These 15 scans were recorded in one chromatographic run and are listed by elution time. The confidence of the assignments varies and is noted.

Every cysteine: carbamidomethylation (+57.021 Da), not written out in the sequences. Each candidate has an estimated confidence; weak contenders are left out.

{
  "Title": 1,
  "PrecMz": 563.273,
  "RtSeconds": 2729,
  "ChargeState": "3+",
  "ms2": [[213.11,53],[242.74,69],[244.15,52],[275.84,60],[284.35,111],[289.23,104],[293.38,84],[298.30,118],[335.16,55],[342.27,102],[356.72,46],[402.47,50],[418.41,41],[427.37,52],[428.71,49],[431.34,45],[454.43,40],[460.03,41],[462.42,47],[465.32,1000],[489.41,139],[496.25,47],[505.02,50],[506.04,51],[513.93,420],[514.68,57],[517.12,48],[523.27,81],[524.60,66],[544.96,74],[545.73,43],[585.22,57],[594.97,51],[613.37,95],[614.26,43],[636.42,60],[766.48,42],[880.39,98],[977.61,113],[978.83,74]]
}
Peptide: RKS[+79.9663]STAPDEISTSTK
P(correct): 40%
Other contenders: RKSS[+79.9663]TAPDEISTSTK (prob. 35%); RKSST[+79.9663]APDEISTSTK (prob. 20%)
These differ only in where the modification sits.
Matched peaks (first sequence):
335.16 y3
523.27 y5
636.42 y6
880.39 y8
977.61 y9
489.41 y9++
766.48 y14++
462.42 b8++
613.37 b6-H3PO4
614.26 b6-H3PO4 isotope

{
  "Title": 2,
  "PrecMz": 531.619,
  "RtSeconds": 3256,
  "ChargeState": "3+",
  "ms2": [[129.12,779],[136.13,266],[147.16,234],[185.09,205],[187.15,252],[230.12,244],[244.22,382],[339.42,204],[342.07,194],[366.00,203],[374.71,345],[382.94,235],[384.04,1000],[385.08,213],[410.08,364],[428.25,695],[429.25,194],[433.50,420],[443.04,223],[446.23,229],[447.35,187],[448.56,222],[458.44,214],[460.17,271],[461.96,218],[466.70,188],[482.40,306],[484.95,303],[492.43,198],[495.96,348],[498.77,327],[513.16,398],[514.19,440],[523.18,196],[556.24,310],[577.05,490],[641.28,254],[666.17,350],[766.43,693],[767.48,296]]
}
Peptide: LTKS[+79.9663]DTTPIKPSPK
P(correct): 50%
Other contenders: LTKSDTT[+79.9663]PIKPSPK (prob. 25%); LT[+79.9663]KSDTTPIKPSPK (prob. 15%); LTKSDT[+79.9663]TPIKPSPK (prob. 5%)
These differ only in where the modification sits.
Matched peaks (first sequence):
147.16 y1
244.22 y2
428.25 y4
556.24 y5
766.43 y7
384.04 y7++
484.95 y9++
129.12 y1-H2O
577.05 y11-H3PO4++
187.15 a2
498.77 parent-H3PO4+++
429.25 y4 isotope
767.48 y7 isotope

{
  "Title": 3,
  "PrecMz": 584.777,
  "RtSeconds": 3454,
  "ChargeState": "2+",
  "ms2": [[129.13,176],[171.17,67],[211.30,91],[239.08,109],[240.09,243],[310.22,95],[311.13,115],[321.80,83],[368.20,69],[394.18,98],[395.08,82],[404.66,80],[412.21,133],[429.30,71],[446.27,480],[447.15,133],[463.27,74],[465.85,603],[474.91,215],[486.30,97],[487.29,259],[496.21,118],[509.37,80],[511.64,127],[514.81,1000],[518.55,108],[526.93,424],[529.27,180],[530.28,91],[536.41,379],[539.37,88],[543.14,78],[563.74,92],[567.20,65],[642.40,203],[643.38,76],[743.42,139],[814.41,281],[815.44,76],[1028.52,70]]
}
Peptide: QQATLT[+79.9663]PSSR
P(correct): 98%
Other contenders: -
Matched peaks:
446.27 y4
529.27 y5-H3PO4
642.40 y6-H3PO4
321.80 y6-H3PO4++
743.42 y7-H3PO4
814.41 y8-H3PO4
239.08 b2-H2O
240.09 b2-NH3
310.22 b3-H2O
311.13 b3-NH3
412.21 b4-NH3
447.15 y4 isotope
643.38 y6-H3PO4 isotope
815.44 y8-H3PO4 isotope

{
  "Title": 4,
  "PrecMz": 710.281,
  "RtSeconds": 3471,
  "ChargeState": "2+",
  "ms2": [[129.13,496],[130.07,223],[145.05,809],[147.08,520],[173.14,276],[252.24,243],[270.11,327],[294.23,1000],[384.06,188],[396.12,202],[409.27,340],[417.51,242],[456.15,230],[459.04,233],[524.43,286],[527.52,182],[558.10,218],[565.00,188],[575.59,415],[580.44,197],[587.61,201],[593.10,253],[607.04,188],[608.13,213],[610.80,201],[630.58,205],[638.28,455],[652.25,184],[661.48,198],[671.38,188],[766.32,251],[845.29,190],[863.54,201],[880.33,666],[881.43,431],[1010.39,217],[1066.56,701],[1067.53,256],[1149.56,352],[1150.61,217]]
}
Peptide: TAT[+79.9663]GENQNDDFK
P(correct): 98%
Other contenders: -
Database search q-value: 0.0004
Matched peaks:
147.08 y1
294.23 y2
409.27 y3
524.43 y4
638.28 y5
766.32 y6
384.06 y6++
880.33 y7
1066.56 y9
173.14 b2
129.13 y1-H2O
1149.56 y10-H3PO4
575.59 y10-H3PO4++
610.80 y11-H3PO4++
145.05 a2
661.48 parent-H3PO4++
881.43 y7 isotope
1067.53 y9 isotope
1150.61 y10-H3PO4 isotope

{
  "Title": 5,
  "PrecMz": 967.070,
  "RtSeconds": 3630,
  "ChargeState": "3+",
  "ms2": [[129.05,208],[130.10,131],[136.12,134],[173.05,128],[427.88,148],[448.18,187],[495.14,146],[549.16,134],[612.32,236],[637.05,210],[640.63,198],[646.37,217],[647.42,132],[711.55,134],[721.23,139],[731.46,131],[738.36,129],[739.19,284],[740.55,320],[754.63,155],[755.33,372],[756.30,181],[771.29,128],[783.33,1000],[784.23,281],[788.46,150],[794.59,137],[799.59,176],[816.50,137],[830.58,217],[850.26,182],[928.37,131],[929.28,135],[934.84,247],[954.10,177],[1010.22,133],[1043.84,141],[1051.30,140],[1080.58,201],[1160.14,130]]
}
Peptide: TRDCLHPS[+79.9663]DDENGNQETETATTAEK
P(correct): 60%
Other contenders: TRDCLHPSDDENGNQET[+79.9663]ETATTAEK (prob. 25%); other (prob. 15%)
These differ only in where the modification sits.
Matched peaks (first sequence):
448.18 y4
549.16 y5
721.23 y7
850.26 y8
1080.58 y10
646.37 b5
783.33 b6
129.05 y1-H2O
738.36 y14-H2O++
740.55 b13-H3PO4++
755.33 a6
1010.22 y18++ or y19-H3PO4++
784.23 b6 isotope

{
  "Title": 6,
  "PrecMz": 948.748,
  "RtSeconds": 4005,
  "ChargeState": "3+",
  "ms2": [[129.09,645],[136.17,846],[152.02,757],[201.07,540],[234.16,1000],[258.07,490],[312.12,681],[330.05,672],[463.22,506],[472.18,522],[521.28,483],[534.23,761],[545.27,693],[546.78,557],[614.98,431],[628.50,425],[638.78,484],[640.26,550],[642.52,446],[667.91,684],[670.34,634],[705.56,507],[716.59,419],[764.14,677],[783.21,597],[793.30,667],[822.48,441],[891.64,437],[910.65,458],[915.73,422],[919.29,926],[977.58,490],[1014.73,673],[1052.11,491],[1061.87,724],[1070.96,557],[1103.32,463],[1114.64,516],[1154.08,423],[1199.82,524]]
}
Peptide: LSEEIKKGS[+79.9663]GDDLDDGQEENAANDSK
P(correct): 85%
Other contenders: other (prob. 15%)
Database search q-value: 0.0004
Matched peaks:
234.16 y2
463.22 y4
534.23 y5
977.58 y9
201.07 b2
330.05 b3
670.34 b12++
129.09 y1-H2O
312.12 b3-H2O
1014.73 b19-H3PO4++
1199.82 b23-H3PO4++
915.73 parent-H3PO4+++

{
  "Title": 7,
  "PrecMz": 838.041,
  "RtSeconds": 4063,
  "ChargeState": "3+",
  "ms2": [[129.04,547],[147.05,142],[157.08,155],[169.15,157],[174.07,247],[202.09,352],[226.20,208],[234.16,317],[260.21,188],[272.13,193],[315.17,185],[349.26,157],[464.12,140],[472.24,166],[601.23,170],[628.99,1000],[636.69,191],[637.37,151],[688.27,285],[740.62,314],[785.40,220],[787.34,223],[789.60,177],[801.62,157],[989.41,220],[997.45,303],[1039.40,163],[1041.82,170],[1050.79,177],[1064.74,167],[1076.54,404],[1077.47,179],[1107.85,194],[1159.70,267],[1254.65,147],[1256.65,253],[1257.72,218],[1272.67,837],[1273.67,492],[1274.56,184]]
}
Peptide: NSLS[+79.9663]SDNLSNKPVSSDVSHDDSK
P(correct): 45%
Other contenders: NSLSS[+79.9663]DNLSNKPVSSDVSHDDSK (prob. 40%); NSLSSDNLS[+79.9663]NKPVSSDVSHDDSK (prob. 15%)
These differ only in where the modification sits.
Matched peaks (first sequence):
147.05 y1
234.16 y2
349.26 y3
601.23 y5
688.27 y6
787.34 y7
989.41 y9
1076.54 y10
1272.67 y12
636.69 y12++
801.62 y15++
202.09 b2
315.17 b3
789.60 b22+++
129.04 y1-H2O
174.07 a2
464.12 y4 or b4-H2O
1077.47 y10 isotope
1273.67 y12 isotope

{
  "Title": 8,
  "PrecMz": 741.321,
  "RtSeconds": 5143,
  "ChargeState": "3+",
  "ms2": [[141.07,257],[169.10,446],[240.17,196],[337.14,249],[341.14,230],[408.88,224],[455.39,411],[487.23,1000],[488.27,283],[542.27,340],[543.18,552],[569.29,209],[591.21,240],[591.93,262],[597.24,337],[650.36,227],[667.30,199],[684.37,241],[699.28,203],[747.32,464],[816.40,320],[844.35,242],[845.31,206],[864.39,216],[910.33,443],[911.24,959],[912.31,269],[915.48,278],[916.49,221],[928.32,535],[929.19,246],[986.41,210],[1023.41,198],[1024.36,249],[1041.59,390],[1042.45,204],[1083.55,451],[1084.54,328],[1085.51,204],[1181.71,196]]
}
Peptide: QTHSDDEDLPAVS[+79.9663]PYPNEK
P(correct): 99%
Other contenders: -
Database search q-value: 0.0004
Matched peaks:
487.23 y4
650.36 y5
747.32 y6
543.18 y9++
1181.71 y10
591.21 y10++
569.29 b5
684.37 b6
1041.59 b9
816.40 y7-H3PO4
408.88 y7-H3PO4++
915.48 y8-H3PO4
986.41 y9-H3PO4
667.30 b6-NH3
910.33 b8-H2O
911.24 b8-NH3
1023.41 b9-H2O
1024.36 b9-NH3
928.32 b8 or y16++
488.27 y4 isotope
912.31 b8-NH3 isotope
1042.45 b9 isotope

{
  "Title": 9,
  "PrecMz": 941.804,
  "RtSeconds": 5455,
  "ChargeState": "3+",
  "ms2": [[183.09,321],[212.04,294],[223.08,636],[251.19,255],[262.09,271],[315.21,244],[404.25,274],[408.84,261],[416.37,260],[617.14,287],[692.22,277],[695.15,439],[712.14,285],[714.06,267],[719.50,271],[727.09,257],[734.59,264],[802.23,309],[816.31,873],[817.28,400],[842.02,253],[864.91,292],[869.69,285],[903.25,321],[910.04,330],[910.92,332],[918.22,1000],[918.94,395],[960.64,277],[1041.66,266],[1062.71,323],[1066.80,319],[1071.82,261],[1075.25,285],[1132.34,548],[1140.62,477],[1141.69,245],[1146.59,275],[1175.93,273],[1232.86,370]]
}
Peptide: FNNSNNSIPRKPS[+79.9663]FPQLQQSANVR
P(correct): 65%
Other contenders: FNNSNNS[+79.9663]IPRKPSFPQLQQSANVR (prob. 10%); FNNSNNSIPRKPSFPQLQQS[+79.9663]ANVR (prob. 10%); other (prob. 15%)
These differ only in where the modification sits.
Matched peaks (first sequence):
802.23 y7
1140.62 y10
918.94 y15++
262.09 b2
869.69 y15-H3PO4++
1132.34 y20-H3PO4++
1175.93 y21-H3PO4++
1232.86 y22-H3PO4++
842.02 b15-H3PO4++
1066.80 y18++ or b18-H2O++
1075.25 y19-H3PO4++ or b18++
1141.69 y10 isotope

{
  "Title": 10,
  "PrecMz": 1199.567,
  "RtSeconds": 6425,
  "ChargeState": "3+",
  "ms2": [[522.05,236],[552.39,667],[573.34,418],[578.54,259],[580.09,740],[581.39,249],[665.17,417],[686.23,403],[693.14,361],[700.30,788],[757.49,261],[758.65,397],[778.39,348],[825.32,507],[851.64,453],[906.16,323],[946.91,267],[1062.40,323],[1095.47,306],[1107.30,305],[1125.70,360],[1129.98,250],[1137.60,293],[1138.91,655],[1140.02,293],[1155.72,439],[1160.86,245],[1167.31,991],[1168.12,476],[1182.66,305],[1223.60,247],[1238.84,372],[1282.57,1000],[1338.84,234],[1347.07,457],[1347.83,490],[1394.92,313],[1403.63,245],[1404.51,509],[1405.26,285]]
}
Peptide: VNNDHINESTVSSQYLS[+79.9663]DDNELSLRPATERI
P(correct): 50%
Other contenders: VNNDHINESTVSS[+79.9663]QYLSDDNELSLRPATERI (prob. 20%); VNNDHINESTVS[+79.9663]SQYLSDDNELSLRPATERI (prob. 15%); other (prob. 15%)
These differ only in where the modification sits.
Matched peaks (first sequence):
686.23 y6
522.05 y9++
1155.72 y10
578.54 y10++
757.49 y13++
580.09 b5
693.14 b6
1223.60 b11
1137.60 y10-H2O
1403.63 y25-H3PO4++
825.32 y21+++ or y7-NH3
1167.31 parent-H3PO4+++

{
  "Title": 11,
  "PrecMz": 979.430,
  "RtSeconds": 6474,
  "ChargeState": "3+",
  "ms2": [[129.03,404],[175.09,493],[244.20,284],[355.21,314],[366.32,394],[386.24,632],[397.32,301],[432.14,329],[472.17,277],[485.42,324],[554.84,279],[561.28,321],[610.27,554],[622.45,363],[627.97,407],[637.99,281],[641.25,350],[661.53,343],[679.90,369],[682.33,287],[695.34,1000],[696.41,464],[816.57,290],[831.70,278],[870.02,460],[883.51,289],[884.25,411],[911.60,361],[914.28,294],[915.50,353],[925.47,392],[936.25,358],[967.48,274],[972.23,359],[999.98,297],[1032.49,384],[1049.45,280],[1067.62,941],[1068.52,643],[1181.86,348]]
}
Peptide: TTSAAEYS[+79.9663]DDYEDVQNPSSTPIVPNR
P(correct): 30%
Other contenders: TTSAAEY[+79.9663]SDDYEDVQNPSSTPIVPNR (prob. 20%); TTSAAEYSDDY[+79.9663]EDVQNPSSTPIVPNR (prob. 15%); TTS[+79.9663]AAEYSDDYEDVQNPSSTPIVPNR (prob. 10%); other (prob. 25%)
These differ only in where the modification sits.
Matched peaks (first sequence):
175.09 y1
386.24 y3
485.42 y4
695.34 y6
883.51 y8
1067.62 y10
1181.86 y11
432.14 b5
561.28 b6
1049.45 y10-H2O
696.41 y6 isotope
1068.52 y10 isotope

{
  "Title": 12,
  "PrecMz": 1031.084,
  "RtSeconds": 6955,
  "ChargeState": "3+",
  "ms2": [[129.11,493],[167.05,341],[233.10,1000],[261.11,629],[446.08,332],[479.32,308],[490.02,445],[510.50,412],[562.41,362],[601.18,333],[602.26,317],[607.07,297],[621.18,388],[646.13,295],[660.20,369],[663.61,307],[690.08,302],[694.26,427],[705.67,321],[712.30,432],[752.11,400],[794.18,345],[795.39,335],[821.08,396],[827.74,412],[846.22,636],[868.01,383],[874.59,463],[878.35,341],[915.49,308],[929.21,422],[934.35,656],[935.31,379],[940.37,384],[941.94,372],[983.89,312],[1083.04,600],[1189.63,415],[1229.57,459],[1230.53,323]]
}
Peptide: FIEATKES[+79.9663]DEDSDADEFFDAEEAASDK
P(correct): 40%
Other contenders: FIEAT[+79.9663]KESDEDSDADEFFDAEEAASDK (prob. 15%); other (prob. 45%)
These differ only in where the modification sits.
Matched peaks (first sequence):
1229.57 y11
261.11 b2
562.41 b5
129.11 y1-H2O
607.07 b10-H2O++
233.10 a2

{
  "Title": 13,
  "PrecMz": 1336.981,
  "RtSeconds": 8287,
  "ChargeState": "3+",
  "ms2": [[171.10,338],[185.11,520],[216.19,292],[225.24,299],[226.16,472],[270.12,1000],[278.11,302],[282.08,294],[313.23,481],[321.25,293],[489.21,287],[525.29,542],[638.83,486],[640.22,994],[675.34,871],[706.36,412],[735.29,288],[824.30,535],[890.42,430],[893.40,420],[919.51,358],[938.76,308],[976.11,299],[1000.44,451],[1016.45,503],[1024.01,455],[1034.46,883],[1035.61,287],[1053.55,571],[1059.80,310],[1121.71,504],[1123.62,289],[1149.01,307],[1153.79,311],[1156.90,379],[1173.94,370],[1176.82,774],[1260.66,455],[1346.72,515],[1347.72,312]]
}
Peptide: AVVIDDPPLRQT[+79.9663]PEPFDEQSAYNPQSPIAIDFGSSK
P(correct): 50%
Other contenders: AVVIDDPPLRQTPEPFDEQS[+79.9663]AYNPQSPIAIDFGSSK (prob. 20%); AVVIDDPPLRQTPEPFDEQSAYNPQS[+79.9663]PIAIDFGSSK (prob. 10%); AVVIDDPPLRQTPEPFDEQSAY[+79.9663]NPQSPIAIDFGSSK (prob. 5%)
These differ only in where the modification sits.
Matched peaks (first sequence):
321.25 y3
525.29 y5
640.22 y6
824.30 y8
1034.46 y10
1121.71 y11
1346.72 y13
171.10 b2
270.12 b3
216.19 y2-H2O
735.29 y7-H2O
1035.61 y10 isotope
1347.72 y13 isotope

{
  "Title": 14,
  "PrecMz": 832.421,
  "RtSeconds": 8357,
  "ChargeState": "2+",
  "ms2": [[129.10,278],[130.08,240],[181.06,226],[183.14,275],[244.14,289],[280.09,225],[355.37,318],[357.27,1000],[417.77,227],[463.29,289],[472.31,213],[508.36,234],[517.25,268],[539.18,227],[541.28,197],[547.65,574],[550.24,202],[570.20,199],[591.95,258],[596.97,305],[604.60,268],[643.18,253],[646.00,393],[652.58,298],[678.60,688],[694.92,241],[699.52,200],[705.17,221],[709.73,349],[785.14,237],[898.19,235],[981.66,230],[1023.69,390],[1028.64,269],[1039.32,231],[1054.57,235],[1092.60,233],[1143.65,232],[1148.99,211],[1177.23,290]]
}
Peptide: SSTPTS[+79.9663]PIDLIDPIK
P(correct): 90%
Other contenders: SSTPT[+79.9663]SPIDLIDPIK (prob. 5%)
These differ only in where the modification sits.
Matched peaks (first sequence):
357.27 y3
472.31 y4
1023.69 y9
694.92 y12++
129.10 y1-H2O
1092.60 y10-H3PO4
646.00 y12-H3PO4++
981.66 b10-H3PO4

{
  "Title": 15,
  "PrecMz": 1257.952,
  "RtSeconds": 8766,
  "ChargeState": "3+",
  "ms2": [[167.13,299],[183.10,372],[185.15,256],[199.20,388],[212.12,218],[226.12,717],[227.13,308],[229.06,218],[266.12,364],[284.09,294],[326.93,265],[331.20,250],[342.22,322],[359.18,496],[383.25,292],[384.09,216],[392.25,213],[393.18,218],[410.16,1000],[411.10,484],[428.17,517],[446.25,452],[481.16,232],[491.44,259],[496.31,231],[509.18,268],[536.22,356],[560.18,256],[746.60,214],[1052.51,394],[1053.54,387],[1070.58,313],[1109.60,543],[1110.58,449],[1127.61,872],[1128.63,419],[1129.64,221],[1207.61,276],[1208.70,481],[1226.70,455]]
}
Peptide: LIDLDDTSSCVSPLLSGPS[+79.9663]PQPSVVGPGGLSNVSPDK
P(correct): 40%
Other contenders: LIDLDDTSSCVS[+79.9663]PLLSGPSPQPSVVGPGGLSNVSPDK (prob. 20%); LIDLDDTSSCVSPLLS[+79.9663]GPSPQPSVVGPGGLSNVSPDK (prob. 10%); LIDLDDTSSCVSPLLSGPSPQPS[+79.9663]VVGPGGLSNVSPDK (prob. 5%); other (prob. 25%)
These differ only in where the modification sits.
Matched peaks (first sequence):
359.18 y3
446.25 y4
1070.58 y11
1127.61 y12
1226.70 y13
342.22 b3
1208.70 y13-H2O
199.20 a2

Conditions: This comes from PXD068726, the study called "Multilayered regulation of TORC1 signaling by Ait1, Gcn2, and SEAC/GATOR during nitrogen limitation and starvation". Source organism: Saccharomyces cerevisiae. Proteins reduced/alkylated (TCEP, iodoacetamide), digested with LysC then trypsin, C18 desalted, phosphopeptides enriched with Ti(IV)-IMAC (flow-through kept for total protein); label-free LC-MS/MS on Orbitrap Fusion Lumos. Digest: trypsin. Which instrument? Orbitrap Fusion Lumos. MS2 resolution: low (0.5 m/z tolerance).